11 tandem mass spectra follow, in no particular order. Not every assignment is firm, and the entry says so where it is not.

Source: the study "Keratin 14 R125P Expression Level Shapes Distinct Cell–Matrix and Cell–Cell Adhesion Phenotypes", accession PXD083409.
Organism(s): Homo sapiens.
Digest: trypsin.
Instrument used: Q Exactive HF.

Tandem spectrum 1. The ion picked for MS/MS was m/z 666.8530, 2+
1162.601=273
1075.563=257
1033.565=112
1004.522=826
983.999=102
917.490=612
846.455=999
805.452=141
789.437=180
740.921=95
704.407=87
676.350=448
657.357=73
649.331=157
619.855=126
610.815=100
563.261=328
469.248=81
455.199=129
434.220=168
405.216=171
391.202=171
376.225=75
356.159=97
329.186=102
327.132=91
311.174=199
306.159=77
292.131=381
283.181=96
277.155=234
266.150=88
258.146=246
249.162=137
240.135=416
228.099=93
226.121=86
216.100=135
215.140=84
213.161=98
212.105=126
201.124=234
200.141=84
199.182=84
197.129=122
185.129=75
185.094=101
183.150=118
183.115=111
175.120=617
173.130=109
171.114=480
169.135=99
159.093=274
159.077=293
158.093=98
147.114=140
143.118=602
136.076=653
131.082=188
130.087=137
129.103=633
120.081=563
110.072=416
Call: GLSASAGLLEQMR
Posterior probability: 0.99
Also possible: none in contention
Elemental formula: C55H97N17O19S | Species: Homo sapiens | Measured neutral mass: 1331.691 Da | Cleavage: one end was not made by the enzyme | Residues the ladder does not order: G1-L2
Labelled peaks:
131.082,internal SA-CO
143.118,a2
158.093,y1-NH3
159.077,internal SA
171.114,b2
173.130,internal LS-CO
175.120,y1
183.115,internal LS-H2O
201.124,internal LS
216.100,internal SAG
240.135,b3-H2O
258.146,b3
306.159,y2
311.174,b4-H2O
329.186,b4
434.220,y3
469.248,b6-H2O
563.261,y4
657.357,b8
676.350,y5
789.437,y6
846.455,y7
917.490,y8
1004.522,y9
1075.563,y10
1162.601,y11

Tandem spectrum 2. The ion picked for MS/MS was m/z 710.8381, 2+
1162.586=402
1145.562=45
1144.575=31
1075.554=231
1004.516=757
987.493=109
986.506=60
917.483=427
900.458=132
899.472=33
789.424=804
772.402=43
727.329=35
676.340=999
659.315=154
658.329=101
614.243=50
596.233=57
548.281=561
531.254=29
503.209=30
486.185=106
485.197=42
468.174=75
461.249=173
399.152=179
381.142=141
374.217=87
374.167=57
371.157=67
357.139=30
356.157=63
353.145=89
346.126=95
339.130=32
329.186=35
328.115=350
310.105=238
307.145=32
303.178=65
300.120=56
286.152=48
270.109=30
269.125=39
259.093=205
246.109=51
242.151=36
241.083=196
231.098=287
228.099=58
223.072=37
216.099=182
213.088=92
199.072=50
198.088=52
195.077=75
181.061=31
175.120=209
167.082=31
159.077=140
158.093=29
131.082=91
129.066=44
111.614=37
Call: EESASQIQSSAQR
Posterior probability: 0.99
Also possible: none in contention
Elemental formula: C55H93N19O25 | Species: Homo sapiens | Measured neutral mass: 1419.662 Da | Cleavage: one end was not made by the enzyme | Residues the ladder does not order: none
Labelled peaks:
131.082,internal SA-CO
158.093,y1-NH3
159.077,internal SA
175.120,y1
198.088,internal SQ-H2O
216.099,internal SQ
228.099,internal SAS-H2O
231.098,a2
241.083,b2-H2O
242.151,internal QI
246.109,internal SAS
259.093,b2
286.152,y2-NH3
303.178,y2
328.115,b3-H2O
329.186,internal SQI
346.126,b3
374.167,internal SASQ
374.217,y3
399.152,b4-H2O
461.249,y4
486.185,b5-H2O
531.254,y5-NH3
548.281,y5
614.243,b6-H2O
658.329,y6-H2O
659.315,y6-NH3
676.340,y6
727.329,b7-H2O
772.402,y7-NH3
789.424,y7
899.472,y8-H2O
900.458,y8-NH3
917.483,y8
986.506,y9-H2O
987.493,y9-NH3
1004.516,y9
1075.554,y10
1144.575,y11-H2O
1145.562,y11-NH3
1162.586,y11

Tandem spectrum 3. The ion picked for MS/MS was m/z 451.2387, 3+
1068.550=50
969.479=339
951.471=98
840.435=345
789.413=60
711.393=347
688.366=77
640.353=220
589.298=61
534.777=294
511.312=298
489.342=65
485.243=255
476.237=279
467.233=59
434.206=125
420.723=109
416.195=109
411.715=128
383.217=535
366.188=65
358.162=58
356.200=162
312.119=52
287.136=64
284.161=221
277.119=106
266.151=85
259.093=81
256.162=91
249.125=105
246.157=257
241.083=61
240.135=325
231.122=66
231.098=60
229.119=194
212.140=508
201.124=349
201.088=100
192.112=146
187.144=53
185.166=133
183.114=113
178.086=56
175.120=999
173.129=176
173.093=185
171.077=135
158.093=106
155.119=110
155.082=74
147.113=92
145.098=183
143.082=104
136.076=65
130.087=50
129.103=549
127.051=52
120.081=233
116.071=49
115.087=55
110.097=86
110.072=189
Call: T[Dehydrated]SLVEEAEKHAR
Posterior probability: 0.50
Also possible: TS[Dehydrated]LVEEAEKHAR - 0.40
Same sequence; the site is what is uncertain.
Species: Homo sapiens | Measured neutral mass: 1350.694 Da
Labelled peaks, taking the likeliest candidate:
110.072,imm H
143.082,a2
158.093,y1-NH3
171.077,b2
173.093,internal EA-CO
173.129,internal SL-CO
175.120,y1
183.114,internal SL-H2O
192.112,y3^2+
201.088,internal EA
201.124,internal SL
229.119,internal VE
231.098,internal EE-CO
241.083,internal EE-H2O
246.157,y2
256.162,y4^2+
259.093,internal EE
266.151,b3-H2O
284.161,b3
356.200,y6^2+
358.162,internal VEE
366.188,y3-NH3
383.217,y3
411.715,y7-H2O^2+
420.723,y7^2+
511.312,y4
534.777,y9^2+
589.298,b11^2+
640.353,y5
711.393,y6
840.435,y7
1068.550,y9

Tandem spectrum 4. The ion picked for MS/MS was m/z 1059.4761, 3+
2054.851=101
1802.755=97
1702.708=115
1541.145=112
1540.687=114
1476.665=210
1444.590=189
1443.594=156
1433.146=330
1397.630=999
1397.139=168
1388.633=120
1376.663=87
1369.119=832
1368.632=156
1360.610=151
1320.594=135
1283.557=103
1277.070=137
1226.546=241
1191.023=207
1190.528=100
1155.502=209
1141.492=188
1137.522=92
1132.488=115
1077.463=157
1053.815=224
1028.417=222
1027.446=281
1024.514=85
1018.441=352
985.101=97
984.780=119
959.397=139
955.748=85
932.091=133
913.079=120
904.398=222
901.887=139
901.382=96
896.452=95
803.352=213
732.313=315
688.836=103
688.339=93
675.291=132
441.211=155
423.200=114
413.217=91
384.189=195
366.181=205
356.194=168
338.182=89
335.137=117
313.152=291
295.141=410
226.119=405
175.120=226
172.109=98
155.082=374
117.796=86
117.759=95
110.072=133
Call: PGASAGPSTAVQVHDVC[Carbamidomethyl]VC[Carbamidomethyl]QHNTAGPNC[Carbamidomethyl]ER
Posterior probability: 0.99
Also possible: none in contention
Elemental formula: C127H202N44O46S3 | Species: Homo sapiens | Measured neutral mass: 3175.406 Da | Residues the ladder does not order: P1-G2, P7-A10, V13-D15, C17-V18, P26-E29
Labelled peaks:
110.072,imm H
155.082,b2
175.120,y1
226.119,b3
295.141,b4-H2O
313.152,b4
356.194,a5
366.181,b5-H2O
384.189,b5
413.217,a6
423.200,b6-H2O
441.211,b6
675.291,y5
688.339,b15^2+
688.836,b15^2+ iso1
732.313,y6
803.352,y7
896.452,b11
901.382,y15^2+
901.887,y15^2+ iso1
904.398,y8
1018.441,y9
1024.514,b12
1132.488,y19-NH3^2+
1155.502,y10
1190.528,y20^2+
1191.023,y20^2+ iso1
1283.557,y11
1443.594,y12
1444.590,y12 iso1
1702.708,y14

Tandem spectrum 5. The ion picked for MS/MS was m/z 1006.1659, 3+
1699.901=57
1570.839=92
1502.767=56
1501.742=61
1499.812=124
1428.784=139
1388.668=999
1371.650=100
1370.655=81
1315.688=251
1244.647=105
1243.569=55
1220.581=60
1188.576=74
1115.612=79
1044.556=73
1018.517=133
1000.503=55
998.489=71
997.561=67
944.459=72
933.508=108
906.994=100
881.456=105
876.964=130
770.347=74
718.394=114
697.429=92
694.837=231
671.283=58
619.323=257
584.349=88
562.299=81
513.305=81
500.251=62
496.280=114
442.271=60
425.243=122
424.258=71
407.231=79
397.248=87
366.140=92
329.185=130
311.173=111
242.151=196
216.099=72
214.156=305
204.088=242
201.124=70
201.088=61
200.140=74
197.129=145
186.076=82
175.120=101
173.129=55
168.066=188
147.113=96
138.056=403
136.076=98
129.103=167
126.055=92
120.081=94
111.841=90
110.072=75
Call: QLSLAESEASLGNTNIPASDHYVGPNGFK
Posterior probability: 0.99
Also possible: none in contention
Elemental formula: C131H202N36O46 | Species: Homo sapiens | Measured neutral mass: 3015.476 Da | Cleavage: one end was not made by the enzyme | Residues the ladder does not order: Q1-L2, E6-L11, G12-N15, P17-A18, S19-D20, P25-F28
Labelled peaks:
110.072,imm H
120.081,imm F
129.103,y1-H2O
136.076,imm Y
147.113,y1
173.129,internal LS-CO
201.088,internal AE
201.124,internal LS
214.156,a2
216.099,internal NT
242.151,b2
311.173,b3-H2O
329.185,b3
424.258,b4-H2O
425.243,b4-NH3
442.271,b4
496.280,b5-NH3
513.305,b5
562.299,y5
619.323,y6
671.283,internal PASDHY
694.837,y13^2+
718.394,y7
881.456,y8
944.459,y18^2+
998.489,b10-H2O
1018.517,y9
1220.581,y11
1370.655,y13-H2O
1371.650,y13-NH3
1388.668,y13
1501.742,y14

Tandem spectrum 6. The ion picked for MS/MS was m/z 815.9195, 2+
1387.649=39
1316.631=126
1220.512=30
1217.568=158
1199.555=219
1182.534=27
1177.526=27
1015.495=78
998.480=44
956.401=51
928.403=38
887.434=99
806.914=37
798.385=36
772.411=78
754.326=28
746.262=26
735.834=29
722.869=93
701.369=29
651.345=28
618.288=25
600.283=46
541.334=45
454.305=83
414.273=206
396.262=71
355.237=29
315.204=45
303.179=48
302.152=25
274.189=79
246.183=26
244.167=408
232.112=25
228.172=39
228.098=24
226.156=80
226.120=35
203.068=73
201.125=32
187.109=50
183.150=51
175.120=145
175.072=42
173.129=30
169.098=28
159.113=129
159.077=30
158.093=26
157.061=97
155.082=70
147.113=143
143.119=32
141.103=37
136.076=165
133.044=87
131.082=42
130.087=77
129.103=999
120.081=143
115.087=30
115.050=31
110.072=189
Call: SVKVW[Oxidation]QDAC[Carbamidomethyl]SPLPK
Posterior probability: 0.90
Also possible: none in contention
Elemental formula: C72H115N19O22S | Species: Homo sapiens | Measured neutral mass: 1629.824 Da | Residues the ladder does not order: S1-V2, P11-L12
Labelled peaks:
129.103,y1-H2O
130.087,y1-NH3
133.044,imm C(cam)
147.113,y1
159.113,a2
169.098,b2-H2O
187.109,b2
226.156,y2-H2O
228.172,internal VK
244.167,y2
302.152,internal VW[Oxidation]
315.204,b3
396.262,b4-H2O
414.273,b4
454.305,y4
541.334,y5
600.283,y10-H2O^2+
701.369,y6
722.869,y12^2+
772.411,y7
806.914,parent-H2O^2+
887.434,y8
1015.495,y9
1177.526,b10
1199.555,y10-H2O
1217.568,y10
1316.631,y11

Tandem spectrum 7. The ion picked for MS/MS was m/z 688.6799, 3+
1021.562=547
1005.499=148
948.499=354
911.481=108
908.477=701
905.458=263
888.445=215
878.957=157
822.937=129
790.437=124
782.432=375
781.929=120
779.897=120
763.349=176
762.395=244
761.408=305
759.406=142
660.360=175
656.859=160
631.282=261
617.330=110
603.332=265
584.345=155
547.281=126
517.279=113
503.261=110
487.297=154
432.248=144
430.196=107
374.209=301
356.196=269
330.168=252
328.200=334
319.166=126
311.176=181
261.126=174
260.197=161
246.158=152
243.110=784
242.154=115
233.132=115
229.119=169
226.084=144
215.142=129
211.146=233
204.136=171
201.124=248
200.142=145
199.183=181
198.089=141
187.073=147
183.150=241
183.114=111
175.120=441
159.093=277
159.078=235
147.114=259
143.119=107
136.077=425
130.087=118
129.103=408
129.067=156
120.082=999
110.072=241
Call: IPYLPITNFNQNW[Oxidation]QDGK
Posterior probability: 0.70
Also possible: something unlisted - 0.30
Measured neutral mass: 2063.018 Da
Labelled peaks:
120.082,imm F
129.103,y1-H2O
130.087,y1-NH3
136.077,imm Y
147.114,y1
159.093,imm W
183.150,a2
204.136,y2
211.146,b2
319.166,y3
356.196,b3-H2O
374.209,b3
430.196,y4-NH3
487.297,b4
584.345,b5
631.282,y5-H2O
763.349,y6

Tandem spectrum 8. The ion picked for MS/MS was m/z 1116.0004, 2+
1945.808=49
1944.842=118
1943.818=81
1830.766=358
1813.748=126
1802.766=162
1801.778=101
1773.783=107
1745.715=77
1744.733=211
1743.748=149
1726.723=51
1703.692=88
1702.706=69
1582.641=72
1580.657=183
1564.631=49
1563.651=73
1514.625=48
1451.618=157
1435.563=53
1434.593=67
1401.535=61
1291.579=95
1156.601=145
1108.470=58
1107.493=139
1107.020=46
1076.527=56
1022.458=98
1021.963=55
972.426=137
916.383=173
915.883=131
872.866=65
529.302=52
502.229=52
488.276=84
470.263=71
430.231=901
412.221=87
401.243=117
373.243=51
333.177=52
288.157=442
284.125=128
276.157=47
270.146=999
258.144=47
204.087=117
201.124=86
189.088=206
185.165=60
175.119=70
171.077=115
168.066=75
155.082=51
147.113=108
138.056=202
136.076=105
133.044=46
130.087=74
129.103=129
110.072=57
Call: none found
Measured neutral mass: 2229.986 Da

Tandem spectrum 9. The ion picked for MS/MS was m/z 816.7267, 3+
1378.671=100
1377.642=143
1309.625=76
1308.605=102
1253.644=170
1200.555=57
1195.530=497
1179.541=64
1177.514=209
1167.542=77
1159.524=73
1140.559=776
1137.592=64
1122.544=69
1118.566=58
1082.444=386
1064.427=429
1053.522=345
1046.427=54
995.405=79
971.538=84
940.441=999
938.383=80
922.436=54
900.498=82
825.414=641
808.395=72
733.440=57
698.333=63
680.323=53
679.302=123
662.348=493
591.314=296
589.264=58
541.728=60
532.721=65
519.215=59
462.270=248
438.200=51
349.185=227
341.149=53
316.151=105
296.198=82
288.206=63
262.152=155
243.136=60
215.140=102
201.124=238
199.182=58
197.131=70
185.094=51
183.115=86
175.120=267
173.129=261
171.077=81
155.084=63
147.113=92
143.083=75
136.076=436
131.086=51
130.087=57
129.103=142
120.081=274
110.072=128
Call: GP[Oxidation]P[Oxidation]GPP[Oxidation]GASGDGSLLSLDYAELSSR
Posterior probability: 0.65
Also possible: GPP[Oxidation]GP[Oxidation]P[Oxidation]GASGDGSLLSLDYAELSSR - 0.05; something unlisted - 0.30
Same sequence; the site is what is uncertain.
Measured neutral mass: 2447.158 Da
Labelled peaks, taking the likeliest candidate:
136.076,imm Y
143.083,a2
155.084,internal GP
171.077,b2
173.129,internal SL-CO
175.120,y1
183.115,internal SL-H2O
201.124,internal SL
215.140,internal EL-CO
243.136,internal EL
262.152,y2
316.151,internal SLD
341.149,b4
349.185,y3
438.200,b5
462.270,y4
591.314,y5
662.348,y6
679.302,b8
808.395,y7-NH3
825.414,y7
922.436,y8-H2O
938.383,b11
940.441,y8
995.405,b12
1053.522,y9
1064.427,b13-H2O
1082.444,b13
1122.544,y10-H2O
1140.559,y10
1177.514,b14-H2O
1195.530,b14
1253.644,y11
1308.605,b15
1377.642,b16-H2O

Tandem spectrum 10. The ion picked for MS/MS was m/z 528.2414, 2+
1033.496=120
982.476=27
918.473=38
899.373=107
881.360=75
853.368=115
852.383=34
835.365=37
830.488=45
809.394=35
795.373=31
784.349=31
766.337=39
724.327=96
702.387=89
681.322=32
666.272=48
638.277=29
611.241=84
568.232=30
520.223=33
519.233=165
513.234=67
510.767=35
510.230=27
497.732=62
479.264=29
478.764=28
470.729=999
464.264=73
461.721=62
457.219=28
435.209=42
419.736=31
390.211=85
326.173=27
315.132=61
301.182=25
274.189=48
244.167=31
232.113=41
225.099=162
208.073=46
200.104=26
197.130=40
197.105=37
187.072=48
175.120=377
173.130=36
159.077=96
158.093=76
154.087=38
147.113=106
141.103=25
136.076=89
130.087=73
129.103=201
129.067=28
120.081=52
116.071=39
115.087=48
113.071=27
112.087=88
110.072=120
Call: unidentified
Measured neutral mass: 1054.468 Da

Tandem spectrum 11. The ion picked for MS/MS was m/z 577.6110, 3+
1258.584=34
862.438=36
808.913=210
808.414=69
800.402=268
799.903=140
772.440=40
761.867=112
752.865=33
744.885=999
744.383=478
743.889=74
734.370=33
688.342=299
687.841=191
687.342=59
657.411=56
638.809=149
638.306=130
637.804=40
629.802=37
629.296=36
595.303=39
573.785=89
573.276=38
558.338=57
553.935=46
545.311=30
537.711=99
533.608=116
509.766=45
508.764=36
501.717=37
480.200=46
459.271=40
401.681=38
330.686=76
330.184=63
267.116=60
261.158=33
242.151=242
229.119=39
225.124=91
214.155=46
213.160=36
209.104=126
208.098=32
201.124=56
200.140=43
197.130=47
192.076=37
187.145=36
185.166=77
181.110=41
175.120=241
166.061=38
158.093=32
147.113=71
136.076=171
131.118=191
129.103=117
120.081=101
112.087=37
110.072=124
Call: AHAVEGQVEDVVGNLR + a calcium ion in place of two protons (+37.947 Da) (site open)
Posterior probability: 0.40
Also possible: something unlisted - 0.60
Measured neutral mass: 1729.811 Da
Labelled peaks:
110.072,imm H
112.087,imm R-NH3
158.093,y1-NH3
175.120,y1
181.110,a2
209.104,b2
459.271,y4
480.200,b9^2+
537.711,b10^2+
553.935,y15^3+
558.338,y5
657.411,y6
752.865,y14-H2O^2+
761.867,y14^2+
772.440,y7